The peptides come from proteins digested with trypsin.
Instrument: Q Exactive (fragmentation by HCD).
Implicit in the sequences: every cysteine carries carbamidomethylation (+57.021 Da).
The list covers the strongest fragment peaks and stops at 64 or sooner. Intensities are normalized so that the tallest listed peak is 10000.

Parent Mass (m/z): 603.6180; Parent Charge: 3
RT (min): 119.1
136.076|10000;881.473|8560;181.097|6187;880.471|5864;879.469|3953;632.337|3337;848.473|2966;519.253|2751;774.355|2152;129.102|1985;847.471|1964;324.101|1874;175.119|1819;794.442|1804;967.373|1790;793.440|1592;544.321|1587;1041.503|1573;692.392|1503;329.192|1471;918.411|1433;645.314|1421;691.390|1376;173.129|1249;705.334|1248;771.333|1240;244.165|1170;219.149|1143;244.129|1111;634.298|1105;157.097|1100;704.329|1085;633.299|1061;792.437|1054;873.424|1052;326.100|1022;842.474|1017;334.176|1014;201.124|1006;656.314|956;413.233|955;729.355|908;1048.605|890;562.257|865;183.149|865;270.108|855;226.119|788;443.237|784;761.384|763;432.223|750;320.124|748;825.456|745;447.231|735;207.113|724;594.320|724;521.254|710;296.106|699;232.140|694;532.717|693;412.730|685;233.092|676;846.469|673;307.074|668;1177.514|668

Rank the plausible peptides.
DGDGSDRTYPILSAEGR
Probability: 99%

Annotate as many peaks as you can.
136.076 is immonium Y; 175.119 is y1; 181.097 is y3++; 232.140 is y2; 413.233 is y8-NH3++; 432.223 is y4; 519.253 is y5; 532.717 is b10++; 632.337 is y6; 761.384 is y14++; 825.456 is y8-NH3; 842.474 is y8; 967.373 is b9; 1177.514 is b11